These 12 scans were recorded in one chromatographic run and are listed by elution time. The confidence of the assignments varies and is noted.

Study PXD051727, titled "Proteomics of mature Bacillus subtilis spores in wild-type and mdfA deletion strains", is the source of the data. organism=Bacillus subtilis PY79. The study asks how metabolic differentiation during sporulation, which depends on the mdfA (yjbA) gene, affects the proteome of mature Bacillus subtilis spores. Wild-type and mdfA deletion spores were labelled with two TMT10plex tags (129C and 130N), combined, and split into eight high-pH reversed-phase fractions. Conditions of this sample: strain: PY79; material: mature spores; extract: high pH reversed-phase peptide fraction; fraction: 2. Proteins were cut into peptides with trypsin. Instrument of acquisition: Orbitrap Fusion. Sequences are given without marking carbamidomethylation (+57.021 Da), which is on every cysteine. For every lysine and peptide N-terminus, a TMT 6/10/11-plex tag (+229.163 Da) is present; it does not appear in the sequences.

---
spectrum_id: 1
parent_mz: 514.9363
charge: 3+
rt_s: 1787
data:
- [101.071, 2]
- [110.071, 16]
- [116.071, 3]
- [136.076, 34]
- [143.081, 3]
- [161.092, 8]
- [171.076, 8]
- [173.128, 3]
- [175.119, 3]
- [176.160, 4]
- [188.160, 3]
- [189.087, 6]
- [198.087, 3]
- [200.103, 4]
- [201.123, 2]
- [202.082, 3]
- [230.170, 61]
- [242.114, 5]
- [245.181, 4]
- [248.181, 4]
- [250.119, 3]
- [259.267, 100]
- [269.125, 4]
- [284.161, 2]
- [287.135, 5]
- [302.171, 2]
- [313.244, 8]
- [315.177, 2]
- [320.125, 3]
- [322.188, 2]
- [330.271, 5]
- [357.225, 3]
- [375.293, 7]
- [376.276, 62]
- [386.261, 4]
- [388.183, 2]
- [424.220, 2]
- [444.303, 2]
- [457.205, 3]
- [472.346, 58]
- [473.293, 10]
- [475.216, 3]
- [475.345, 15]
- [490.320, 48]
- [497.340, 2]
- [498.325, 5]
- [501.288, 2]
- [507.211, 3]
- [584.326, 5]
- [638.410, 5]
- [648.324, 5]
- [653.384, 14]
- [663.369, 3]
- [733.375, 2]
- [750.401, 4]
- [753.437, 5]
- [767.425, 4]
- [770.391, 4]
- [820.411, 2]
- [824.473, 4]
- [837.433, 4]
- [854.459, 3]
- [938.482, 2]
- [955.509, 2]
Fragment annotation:
376.276 → y1
475.345 → y2
648.324 → b4
584.326 → b4-CH4SO
770.391 → b6-CH4SO
230.170 → tag ion
Peptide call: M(ox)VGDADSM(ox)VK (90%)

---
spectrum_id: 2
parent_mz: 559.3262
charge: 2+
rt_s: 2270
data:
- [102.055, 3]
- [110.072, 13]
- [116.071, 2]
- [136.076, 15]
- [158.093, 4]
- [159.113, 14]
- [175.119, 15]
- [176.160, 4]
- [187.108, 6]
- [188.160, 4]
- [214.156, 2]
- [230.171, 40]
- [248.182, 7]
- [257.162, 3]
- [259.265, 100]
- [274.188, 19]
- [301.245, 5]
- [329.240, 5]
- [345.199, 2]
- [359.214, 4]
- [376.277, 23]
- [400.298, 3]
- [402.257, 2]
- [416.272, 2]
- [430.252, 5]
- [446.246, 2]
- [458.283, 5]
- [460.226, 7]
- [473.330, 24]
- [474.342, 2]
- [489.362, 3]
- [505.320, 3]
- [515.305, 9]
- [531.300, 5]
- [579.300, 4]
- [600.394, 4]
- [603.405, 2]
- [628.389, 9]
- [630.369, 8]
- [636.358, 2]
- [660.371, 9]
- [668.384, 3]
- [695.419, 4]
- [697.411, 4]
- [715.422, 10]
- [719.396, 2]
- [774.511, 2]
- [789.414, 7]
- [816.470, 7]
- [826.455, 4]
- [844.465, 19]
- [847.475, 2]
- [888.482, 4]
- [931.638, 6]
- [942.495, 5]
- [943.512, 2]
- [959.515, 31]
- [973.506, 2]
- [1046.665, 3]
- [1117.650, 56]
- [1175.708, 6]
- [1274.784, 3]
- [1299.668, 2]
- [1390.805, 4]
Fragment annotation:
175.119 → y1
274.188 → y2
660.371 → y6
789.414 → y7
329.240 → b1
458.283 → b2
515.305 → b3
628.389 → b4
715.422 → b5
844.465 → b6
158.093 → y1-NH3
257.162 → y2-NH3
697.411 → b5-H2O
826.455 → b6-H2O
301.245 → a1
600.394 → a4
816.470 → a6
1117.650 → p
102.055 → E immonium
230.171 → tag ion
Peptide call: VEGISEVR (99%)

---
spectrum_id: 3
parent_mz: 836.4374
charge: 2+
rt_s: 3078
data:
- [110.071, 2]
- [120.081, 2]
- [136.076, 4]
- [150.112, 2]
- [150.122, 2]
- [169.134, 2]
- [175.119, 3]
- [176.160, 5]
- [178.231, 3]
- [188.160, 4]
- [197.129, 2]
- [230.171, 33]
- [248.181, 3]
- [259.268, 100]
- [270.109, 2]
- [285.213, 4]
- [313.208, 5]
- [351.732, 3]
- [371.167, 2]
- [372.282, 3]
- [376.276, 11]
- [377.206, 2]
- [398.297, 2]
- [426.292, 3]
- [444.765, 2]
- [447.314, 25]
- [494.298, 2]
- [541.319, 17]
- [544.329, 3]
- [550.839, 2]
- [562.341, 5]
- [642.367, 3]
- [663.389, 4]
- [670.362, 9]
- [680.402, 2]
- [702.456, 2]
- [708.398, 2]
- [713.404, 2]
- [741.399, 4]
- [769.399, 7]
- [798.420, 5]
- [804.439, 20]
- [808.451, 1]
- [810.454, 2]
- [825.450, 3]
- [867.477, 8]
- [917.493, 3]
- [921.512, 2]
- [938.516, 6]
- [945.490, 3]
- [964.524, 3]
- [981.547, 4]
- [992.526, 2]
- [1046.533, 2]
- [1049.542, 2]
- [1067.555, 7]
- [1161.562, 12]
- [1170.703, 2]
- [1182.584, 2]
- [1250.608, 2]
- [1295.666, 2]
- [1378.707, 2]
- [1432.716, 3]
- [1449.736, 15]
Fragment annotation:
376.276 → y1
447.314 → y2
562.341 → y3
663.389 → y4
810.454 → y5
867.477 → y6
938.516 → y7
1067.555 → y8
1182.584 → y9
1295.666 → y10
377.206 → b1
544.329 → y3-H2O
1049.542 → y8-H2O
426.292 → b2-CH4SO
541.319 → b3-CH4SO
670.362 → b4-CH4SO
741.399 → b5-CH4SO
798.420 → b6-CH4SO
945.490 → b7-CH4SO
1046.533 → b8-CH4SO
1161.562 → b9-CH4SO
804.439 → p-CH4SO++
120.081 → F immonium
230.171 → tag ion
Peptide call: M(ox)LDEAGFTDAK (99%)

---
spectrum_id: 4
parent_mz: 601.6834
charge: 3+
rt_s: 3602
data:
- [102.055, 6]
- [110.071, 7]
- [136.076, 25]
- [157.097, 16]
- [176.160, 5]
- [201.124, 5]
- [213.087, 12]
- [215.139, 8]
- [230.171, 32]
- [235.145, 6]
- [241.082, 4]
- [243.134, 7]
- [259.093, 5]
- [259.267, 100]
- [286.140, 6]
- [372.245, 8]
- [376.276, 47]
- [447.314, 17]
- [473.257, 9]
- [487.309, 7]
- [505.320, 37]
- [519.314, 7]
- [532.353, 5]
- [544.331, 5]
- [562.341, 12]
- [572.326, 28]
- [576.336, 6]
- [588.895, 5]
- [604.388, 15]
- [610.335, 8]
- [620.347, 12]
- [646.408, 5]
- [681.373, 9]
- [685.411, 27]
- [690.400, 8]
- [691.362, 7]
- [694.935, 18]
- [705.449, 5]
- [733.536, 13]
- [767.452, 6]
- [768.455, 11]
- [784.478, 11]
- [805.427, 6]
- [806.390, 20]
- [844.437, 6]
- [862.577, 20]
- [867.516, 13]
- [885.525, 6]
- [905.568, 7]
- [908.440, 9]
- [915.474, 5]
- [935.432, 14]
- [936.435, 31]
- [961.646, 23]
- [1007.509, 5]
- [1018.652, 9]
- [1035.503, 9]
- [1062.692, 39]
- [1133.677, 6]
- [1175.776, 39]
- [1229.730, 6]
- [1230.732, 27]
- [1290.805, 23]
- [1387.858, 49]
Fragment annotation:
376.276 → y1
447.314 → y2
562.341 → y3
690.400 → y5
805.427 → y6
473.257 → b2
572.326 → b3
685.411 → b4
784.478 → b5
885.525 → b6
767.452 → b5-NH3
867.516 → b6-H2O
544.331 → a3
286.140 → int. IDG
230.171 → tag ion
Peptide call: DQVIVTIDGADAK (99%)

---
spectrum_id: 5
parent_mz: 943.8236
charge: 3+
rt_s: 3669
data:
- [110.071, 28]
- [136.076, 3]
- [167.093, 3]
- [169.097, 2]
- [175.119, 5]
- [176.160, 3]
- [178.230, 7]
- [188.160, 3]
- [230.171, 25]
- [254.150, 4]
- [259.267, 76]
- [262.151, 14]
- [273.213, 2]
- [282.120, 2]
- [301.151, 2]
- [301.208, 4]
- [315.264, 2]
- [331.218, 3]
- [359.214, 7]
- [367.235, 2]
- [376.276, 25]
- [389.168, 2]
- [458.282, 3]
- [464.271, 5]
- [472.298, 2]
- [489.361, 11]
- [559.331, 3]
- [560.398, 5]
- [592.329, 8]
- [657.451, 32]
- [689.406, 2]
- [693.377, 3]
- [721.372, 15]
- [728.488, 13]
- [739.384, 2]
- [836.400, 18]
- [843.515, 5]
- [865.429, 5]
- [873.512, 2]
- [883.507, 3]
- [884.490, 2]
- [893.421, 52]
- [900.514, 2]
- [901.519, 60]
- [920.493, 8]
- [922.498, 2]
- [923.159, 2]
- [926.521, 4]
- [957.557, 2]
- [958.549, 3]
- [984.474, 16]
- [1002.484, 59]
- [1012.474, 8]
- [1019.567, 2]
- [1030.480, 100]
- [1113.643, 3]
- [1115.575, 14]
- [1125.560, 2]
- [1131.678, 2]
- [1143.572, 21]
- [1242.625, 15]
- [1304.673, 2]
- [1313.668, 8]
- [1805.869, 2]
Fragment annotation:
376.276 → y1
489.361 → y2
560.398 → y3
657.451 → y4
728.488 → y5
843.515 → y6
957.557 → y7
1113.643 → y9
301.208 → b1
464.271 → b2
592.329 → b3
721.372 → b4
1012.474 → b7-NH3
1125.560 → b8-NH3
273.213 → a1
693.377 → a4
110.071 → H immonium
136.076 → Y immonium
230.171 → tag ion
Peptide call: AYQENGHIVAMTGDGVNDAPAIK (99%)

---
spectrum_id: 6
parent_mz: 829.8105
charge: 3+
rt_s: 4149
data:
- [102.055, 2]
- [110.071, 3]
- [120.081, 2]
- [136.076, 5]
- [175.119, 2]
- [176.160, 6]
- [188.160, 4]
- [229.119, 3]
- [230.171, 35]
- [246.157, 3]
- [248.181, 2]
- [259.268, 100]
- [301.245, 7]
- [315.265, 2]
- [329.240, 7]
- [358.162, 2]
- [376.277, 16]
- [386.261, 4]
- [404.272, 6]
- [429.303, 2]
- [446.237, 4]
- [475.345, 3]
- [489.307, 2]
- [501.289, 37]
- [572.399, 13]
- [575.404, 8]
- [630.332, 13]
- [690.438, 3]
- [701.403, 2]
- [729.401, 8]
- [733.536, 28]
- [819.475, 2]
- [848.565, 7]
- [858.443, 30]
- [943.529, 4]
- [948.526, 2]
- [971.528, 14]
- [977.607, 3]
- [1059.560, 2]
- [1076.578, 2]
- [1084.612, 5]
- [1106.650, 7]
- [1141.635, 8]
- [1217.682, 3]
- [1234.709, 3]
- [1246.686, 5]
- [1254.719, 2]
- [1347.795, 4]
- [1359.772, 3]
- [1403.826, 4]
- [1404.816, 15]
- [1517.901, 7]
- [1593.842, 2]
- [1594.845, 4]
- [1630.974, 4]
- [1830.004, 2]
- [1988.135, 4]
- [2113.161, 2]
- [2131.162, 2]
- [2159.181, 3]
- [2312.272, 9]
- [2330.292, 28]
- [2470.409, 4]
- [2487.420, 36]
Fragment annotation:
376.277 → y1
733.536 → y2
1403.826 → y8
329.240 → b1
386.261 → b2
501.289 → b3
630.332 → b4
729.401 → b5
858.443 → b6
971.528 → b7
1084.612 → b8
1141.635 → b9
1254.719 → b10
301.245 → a1
701.403 → a5
943.529 → a7
2487.420 → p
358.162 → int. EVE
102.055 → E immonium
230.171 → tag ion
Peptide call: VGDEVEIIGLQEENKK (99%)

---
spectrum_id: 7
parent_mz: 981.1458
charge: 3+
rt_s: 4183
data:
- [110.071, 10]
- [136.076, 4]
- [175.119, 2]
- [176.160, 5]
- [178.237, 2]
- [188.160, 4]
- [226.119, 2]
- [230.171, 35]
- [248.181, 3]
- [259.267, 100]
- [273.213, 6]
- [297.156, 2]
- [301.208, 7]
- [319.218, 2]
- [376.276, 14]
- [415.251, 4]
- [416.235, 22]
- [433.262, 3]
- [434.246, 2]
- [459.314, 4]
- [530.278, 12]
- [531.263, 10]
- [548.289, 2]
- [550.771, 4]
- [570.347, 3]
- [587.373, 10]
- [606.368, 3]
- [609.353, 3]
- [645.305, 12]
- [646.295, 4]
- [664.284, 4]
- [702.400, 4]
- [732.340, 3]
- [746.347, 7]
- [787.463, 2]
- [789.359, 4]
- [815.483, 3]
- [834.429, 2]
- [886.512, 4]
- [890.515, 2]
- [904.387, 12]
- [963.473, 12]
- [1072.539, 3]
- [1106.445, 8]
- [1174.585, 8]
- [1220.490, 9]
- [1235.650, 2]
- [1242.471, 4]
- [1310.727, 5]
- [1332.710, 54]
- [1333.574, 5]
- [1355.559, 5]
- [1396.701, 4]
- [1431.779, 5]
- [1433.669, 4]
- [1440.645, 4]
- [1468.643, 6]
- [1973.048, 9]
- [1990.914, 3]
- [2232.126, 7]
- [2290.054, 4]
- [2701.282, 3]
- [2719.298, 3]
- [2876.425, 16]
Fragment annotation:
376.276 → y1
606.368 → y3
890.515 → y6
415.251 → b2
834.429 → b6
963.473 → b7
550.771 → b8++
1433.669 → b11
110.071 → H immonium
230.171 → tag ion
Peptide call: NANFTGEHFADQEFDVNAVTEK (90%)

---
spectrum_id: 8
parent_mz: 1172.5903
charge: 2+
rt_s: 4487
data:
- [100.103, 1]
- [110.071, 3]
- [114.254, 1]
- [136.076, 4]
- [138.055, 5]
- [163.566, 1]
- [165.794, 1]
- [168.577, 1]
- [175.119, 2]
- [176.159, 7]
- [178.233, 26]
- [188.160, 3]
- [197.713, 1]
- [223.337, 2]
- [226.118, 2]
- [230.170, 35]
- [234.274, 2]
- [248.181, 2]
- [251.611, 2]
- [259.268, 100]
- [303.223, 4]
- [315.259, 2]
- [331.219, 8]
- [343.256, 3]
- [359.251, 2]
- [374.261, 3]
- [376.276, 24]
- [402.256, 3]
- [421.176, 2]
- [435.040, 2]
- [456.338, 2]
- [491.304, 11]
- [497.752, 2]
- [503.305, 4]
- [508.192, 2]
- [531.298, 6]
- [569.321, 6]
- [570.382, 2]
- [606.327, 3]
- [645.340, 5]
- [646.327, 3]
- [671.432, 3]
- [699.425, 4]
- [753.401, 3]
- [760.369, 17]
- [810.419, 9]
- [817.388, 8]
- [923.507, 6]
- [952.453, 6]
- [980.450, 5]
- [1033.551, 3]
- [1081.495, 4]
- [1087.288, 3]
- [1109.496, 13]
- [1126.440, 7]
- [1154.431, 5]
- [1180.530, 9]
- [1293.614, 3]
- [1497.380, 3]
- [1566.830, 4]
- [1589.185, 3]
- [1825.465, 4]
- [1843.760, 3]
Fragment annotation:
376.276 → y1
491.304 → y2
606.327 → y3
753.401 → y4
810.419 → y5
923.507 → y6
331.219 → b1
402.256 → b2
531.298 → b3
645.340 → b4
760.369 → b5
817.388 → b6
980.450 → b7
1109.496 → b8
1180.530 → b9
1293.614 → b10
359.251 → y1-NH3
1033.551 → y7-H2O
303.223 → a1
374.261 → a2
503.305 → a3
952.453 → a7
1081.495 → a8
421.176 → int. GYEA
136.076 → Y immonium
230.170 → tag ion
Peptide call: TAENDGYEAIQLGFDDK (99%)

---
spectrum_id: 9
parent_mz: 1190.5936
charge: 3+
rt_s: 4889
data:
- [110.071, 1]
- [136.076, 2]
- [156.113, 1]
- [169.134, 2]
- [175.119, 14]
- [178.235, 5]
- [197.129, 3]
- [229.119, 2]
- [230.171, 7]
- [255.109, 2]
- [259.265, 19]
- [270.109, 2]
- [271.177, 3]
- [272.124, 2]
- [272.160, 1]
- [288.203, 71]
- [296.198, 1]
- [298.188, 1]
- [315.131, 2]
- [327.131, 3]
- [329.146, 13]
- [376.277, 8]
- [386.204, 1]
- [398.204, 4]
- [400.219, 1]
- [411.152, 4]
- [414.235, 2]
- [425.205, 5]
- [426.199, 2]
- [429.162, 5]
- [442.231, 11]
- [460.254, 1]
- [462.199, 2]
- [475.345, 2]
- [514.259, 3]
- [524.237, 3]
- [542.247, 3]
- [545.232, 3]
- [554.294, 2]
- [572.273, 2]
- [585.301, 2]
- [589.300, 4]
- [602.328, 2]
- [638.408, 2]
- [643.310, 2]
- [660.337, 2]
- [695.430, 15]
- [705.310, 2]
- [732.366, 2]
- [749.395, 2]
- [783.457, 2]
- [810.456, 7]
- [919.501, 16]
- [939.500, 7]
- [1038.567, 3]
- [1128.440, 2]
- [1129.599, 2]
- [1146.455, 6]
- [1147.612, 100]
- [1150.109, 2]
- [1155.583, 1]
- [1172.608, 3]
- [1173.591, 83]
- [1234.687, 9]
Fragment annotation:
175.119 → y1
288.203 → y2
1173.591 → y18++
460.254 → b2
660.337 → b4
271.177 → y2-NH3
386.204 → y3-NH3
110.071 → H immonium
136.076 → Y immonium
230.171 → tag ion
Peptide call: TEAESWYQTKYEELQQTAGRHGDDLR (60%); or something else (40%)

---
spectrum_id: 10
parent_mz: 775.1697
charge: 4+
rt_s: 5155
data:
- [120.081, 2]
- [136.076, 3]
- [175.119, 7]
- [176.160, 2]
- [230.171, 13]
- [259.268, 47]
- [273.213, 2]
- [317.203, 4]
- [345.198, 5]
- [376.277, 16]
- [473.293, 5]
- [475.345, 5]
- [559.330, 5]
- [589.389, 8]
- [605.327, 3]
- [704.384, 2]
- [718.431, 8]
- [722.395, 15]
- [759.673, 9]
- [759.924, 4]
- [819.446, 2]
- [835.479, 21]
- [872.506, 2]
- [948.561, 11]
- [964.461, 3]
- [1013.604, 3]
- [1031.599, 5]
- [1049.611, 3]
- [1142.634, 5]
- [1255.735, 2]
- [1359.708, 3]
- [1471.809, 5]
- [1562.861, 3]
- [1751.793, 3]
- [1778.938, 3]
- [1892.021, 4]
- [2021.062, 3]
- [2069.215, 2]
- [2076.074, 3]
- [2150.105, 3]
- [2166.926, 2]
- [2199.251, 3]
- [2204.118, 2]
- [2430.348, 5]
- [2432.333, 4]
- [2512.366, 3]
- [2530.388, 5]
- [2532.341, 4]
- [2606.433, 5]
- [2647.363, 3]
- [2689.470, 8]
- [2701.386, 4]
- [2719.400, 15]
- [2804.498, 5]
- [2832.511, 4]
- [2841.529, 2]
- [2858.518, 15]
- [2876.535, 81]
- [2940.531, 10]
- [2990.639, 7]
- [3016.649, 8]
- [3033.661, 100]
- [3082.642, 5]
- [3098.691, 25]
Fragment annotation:
175.119 → y1
605.327 → y5
964.461 → y8
1562.861 → y11
1778.938 → y13
1892.021 → y14
2021.062 → y15
2150.105 → y16
2606.433 → y18
345.198 → b1
948.561 → b4
1013.604 → b5-CH4SO
1255.735 → b7-CH4SO
1471.809 → b9-CH4SO
2199.251 → b13-CH4SO
2530.388 → b16-CH4SO
2689.470 → b17-H2O
317.203 → a1
230.171 → tag ion
Peptide call: DM(ox)VKEEISELQKETETLSER (90%)

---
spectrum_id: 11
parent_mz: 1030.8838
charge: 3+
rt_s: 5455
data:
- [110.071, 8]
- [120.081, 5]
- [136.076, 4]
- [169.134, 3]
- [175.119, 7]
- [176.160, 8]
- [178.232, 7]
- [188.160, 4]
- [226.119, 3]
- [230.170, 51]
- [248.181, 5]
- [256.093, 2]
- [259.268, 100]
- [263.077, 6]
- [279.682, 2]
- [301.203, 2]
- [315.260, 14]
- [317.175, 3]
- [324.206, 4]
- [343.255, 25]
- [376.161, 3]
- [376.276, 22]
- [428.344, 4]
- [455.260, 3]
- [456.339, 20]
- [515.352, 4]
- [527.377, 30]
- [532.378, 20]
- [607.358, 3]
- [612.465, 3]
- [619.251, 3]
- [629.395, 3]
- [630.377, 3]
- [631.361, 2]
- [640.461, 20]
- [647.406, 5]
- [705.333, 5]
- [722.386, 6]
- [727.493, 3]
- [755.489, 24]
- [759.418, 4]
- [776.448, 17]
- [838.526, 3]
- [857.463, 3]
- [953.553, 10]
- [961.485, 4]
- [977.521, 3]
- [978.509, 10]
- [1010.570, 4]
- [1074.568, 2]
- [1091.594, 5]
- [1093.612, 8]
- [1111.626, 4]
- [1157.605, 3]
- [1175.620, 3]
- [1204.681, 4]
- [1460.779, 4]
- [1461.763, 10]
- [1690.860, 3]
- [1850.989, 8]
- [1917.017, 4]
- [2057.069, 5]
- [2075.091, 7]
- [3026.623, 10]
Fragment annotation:
376.276 → y1
532.378 → y2
977.521 → y6
343.255 → b1
456.339 → b2
527.377 → b3
640.461 → b4
755.489 → b5
1074.568 → b8
1175.620 → b9
515.352 → y2-NH3
629.395 → y3-NH3
722.386 → y10-NH3++
2057.069 → y16-NH3
838.526 → b6-CH4SO
953.553 → b7-CH4SO
1010.570 → b8-CH4SO
1111.626 → b9-CH4SO
1157.605 → b9-H2O
315.260 → a1
428.344 → a2
612.465 → a4
727.493 → a5
230.170 → tag ion
Peptide call: LIAIDM(ox)DGTLLNDEQLISDENRK (99%)

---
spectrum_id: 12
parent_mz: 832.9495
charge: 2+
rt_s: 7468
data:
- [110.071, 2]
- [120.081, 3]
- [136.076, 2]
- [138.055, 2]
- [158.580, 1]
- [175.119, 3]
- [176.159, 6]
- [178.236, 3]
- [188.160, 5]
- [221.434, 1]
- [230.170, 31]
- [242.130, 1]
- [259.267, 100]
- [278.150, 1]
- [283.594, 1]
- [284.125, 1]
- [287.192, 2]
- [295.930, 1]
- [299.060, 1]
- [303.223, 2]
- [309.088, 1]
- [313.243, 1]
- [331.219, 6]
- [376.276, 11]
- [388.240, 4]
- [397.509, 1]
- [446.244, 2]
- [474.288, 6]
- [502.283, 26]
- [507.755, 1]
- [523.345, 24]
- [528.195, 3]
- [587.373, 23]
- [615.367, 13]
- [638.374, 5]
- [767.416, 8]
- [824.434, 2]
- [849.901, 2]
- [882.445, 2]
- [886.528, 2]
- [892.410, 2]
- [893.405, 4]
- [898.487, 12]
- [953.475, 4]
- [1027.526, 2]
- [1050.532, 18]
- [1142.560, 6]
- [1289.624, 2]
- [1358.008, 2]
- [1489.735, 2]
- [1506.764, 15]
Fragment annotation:
376.276 → y1
523.345 → y2
638.374 → y3
767.416 → y4
882.445 → y5
953.475 → y6
1050.532 → y7
331.219 → b1
388.240 → b2
502.283 → b3
615.367 → b4
898.487 → b7
1027.526 → b8
1142.560 → b9
1289.624 → b10
303.223 → a1
474.288 → a3
587.373 → a4
824.434 → p-NH3++
284.125 → int. PAD
528.195 → int. PADED
120.081 → F immonium
230.170 → tag ion
Peptide call: TGNLPADEDFK (99%)